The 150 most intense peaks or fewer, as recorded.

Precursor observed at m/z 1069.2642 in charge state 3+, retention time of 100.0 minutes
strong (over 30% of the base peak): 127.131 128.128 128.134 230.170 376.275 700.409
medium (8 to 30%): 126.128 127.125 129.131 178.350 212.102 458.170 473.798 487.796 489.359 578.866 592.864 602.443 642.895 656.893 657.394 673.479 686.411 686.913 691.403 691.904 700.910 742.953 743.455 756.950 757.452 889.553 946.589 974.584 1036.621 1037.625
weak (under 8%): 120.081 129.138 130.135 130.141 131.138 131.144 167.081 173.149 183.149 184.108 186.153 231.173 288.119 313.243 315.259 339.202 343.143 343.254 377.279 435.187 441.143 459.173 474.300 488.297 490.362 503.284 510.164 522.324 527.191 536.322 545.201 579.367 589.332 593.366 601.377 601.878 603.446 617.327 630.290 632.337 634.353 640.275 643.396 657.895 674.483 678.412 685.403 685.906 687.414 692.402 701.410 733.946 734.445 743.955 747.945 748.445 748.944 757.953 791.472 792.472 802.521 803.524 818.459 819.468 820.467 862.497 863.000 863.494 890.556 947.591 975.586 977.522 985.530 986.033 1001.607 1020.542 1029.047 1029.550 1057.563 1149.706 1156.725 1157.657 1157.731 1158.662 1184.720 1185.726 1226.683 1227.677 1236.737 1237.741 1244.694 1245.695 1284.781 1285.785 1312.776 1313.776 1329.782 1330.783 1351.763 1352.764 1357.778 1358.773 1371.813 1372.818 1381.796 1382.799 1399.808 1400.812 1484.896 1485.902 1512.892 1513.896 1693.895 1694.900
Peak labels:
120.08,immonium F
126.13,reporter
127.13,reporter
127.13,reporter
128.13,reporter
128.13,reporter
129.13,reporter
129.14,reporter
130.14,reporter
130.14,reporter
131.14,reporter
131.14,reporter
184.11,internal PN-CO
212.10,internal PN
230.17,cleaved tag
231.17,cleaved tag M+1
288.12,internal SEA
315.26,a1
339.20,internal PIQ
343.14,internal PNM
343.25,b1
376.28,y1
377.28,y1 M+1
435.19,internal FSEA
458.17,internal PNMD
459.17,internal PNMD M+1
487.80,b4++
488.30,b4++ M+1
489.36,y2
490.36,y2 M+1
503.28,b2
536.32,b5++
545.20,internal PNMDS
589.33,a3
592.86,b6++
593.37,b6++ M+1
602.44,y3
603.45,y3 M+1
617.33,b3
632.34,internal C[+57.0215]NK[+229.1629]
656.89,b7++
657.39,b7++ M+1
657.90,b7++ M+2
673.48,y4
674.48,y4 M+1
691.40,b8-H2O++
691.90,b8-H2O++ M+1
692.40,b8-H2O++ M+2
700.41,b8++
700.91,b8++ M+1
701.41,b8++ M+2
747.95,b9-H2O++
748.45,b9-NH3++
748.94,b9-NH3++ M+1
756.95,b9++
757.45,b9++ M+1
757.95,b9++ M+2
802.52,y5
803.52,y5 M+1
862.50,b11++
863.00,b11++ M+1
863.49,b11++ M+2
889.55,y6
890.56,y6 M+1
946.59,a4
947.59,a4 M+1
974.58,b4
975.59,b4 M+1
985.53,b13++
986.03,b13++ M+1
1020.54,b14-NH3++
1029.05,b14++
1029.55,b14++ M+1
1036.62,y7
1037.63,y7 M+1
1149.71,y8
1156.73,a6
1157.73,a6 M+1
1184.72,b6
1185.73,b6 M+1
1236.74,y9
1237.74,y9 M+1
1284.78,a7
1285.79,a7 M+1
1312.78,b7
1313.78,b7 M+1
1351.76,y10
1352.76,y10 M+1
1371.81,a8
1372.82,a8 M+1
1381.80,b8-H2O
1382.80,b8-H2O M+1
1399.81,b8
1400.81,b8 M+1
1484.90,a9
1485.90,a9 M+1
1512.89,b9
1513.90,b9 M+1
1693.90,y13
1694.90,y13 M+1
Call: [+229.1629]-LC[+57.0215]NK[+229.1629]PIQSLPNMDSIFSEALLK[+229.1629]
Confidence in the match: 99%
Modified residues: a TMT 6/10/11-plex tag on the N-terminus, carbamidomethylation on C2, a TMT 6/10/11-plex tag on K4 and a TMT 6/10/11-plex tag on K22
Calculated mass: 3204.7859 Da
Precursor error: -4.7 ppm
Intensity explained: 81%
Bond coverage: 20 of 21
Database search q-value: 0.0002
Protein match: Peroxisomal bifunctional enzyme (EHHADH, Q08426)
Organism: Homo sapiens

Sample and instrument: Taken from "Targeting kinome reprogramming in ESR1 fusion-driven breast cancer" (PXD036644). Species listed for the study: Homo sapiens and Mus musculus. The sample: material: patient-derived xenograft tumor; clinical group: ER-positive breast cancer; fraction: 05. The proteins were cleaved with trypsin. Which instrument and fragmentation? LTQ Orbitrap and HCD.